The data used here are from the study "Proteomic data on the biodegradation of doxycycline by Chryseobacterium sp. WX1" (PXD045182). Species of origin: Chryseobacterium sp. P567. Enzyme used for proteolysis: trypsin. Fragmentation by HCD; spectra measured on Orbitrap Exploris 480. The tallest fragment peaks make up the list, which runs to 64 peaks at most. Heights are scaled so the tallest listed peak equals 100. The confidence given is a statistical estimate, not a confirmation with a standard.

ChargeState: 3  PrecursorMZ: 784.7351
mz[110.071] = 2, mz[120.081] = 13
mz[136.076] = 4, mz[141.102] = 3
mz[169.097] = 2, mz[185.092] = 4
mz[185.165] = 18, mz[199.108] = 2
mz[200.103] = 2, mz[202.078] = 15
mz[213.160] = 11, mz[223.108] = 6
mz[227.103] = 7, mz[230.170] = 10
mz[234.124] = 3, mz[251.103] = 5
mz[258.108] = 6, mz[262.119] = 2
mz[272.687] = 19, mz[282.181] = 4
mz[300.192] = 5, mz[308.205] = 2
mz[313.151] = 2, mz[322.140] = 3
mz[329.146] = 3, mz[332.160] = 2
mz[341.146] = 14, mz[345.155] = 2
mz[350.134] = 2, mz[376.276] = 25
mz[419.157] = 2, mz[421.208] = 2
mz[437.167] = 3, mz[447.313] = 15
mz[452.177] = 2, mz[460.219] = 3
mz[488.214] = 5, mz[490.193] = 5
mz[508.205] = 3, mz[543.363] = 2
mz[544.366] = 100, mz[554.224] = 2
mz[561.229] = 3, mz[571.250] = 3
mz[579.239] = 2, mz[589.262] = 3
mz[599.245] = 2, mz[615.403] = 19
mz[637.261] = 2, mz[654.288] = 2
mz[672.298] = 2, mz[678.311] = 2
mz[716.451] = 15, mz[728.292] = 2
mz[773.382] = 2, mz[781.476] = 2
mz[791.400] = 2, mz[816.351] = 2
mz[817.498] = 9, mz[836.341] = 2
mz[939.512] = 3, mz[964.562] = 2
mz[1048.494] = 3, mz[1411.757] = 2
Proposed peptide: IVSYADAAQEPENFTTAPAK[TMT6plex] - 0.99
Explained intensity: 82%
Backbone bonds with an ion: 11 of 19
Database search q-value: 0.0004
Order not fixed by the main ion series: I1-V2, Y4-A8, Q9-E10, P11-N13
Peak identities: 120.08 immonium F, 136.08 immonium Y, 141.10 internal-AP-28, 169.10 internal-AP, 185.17 a2, 199.11 internal-EP-28, 200.10 internal-AQ, 213.16 b2, 223.11 internal-SY-28, 227.10 internal-EP, 230.17 tag ion, 234.12 internal-NF-28, 251.10 internal-SY, 258.11 internal-QE, 262.12 internal-NF, 272.69 y3^2+, 282.18 b3-18, 300.19 b3, 308.21 y4^2+, 322.14 internal-SYA, 329.15 internal-AQE, 341.15 internal-PEN, 350.13 internal-YAD, 376.28 y1, 421.21 internal-VSYA, 437.17 internal-SYAD, 447.31 y2, 488.21 internal-PENF, 544.37 y3, 589.26 internal-PENFT, 615.40 y4, 716.45 y5, 773.38 b8-18, 791.40 b8, 817.50 y6, 964.56 y7, 1048.49 b10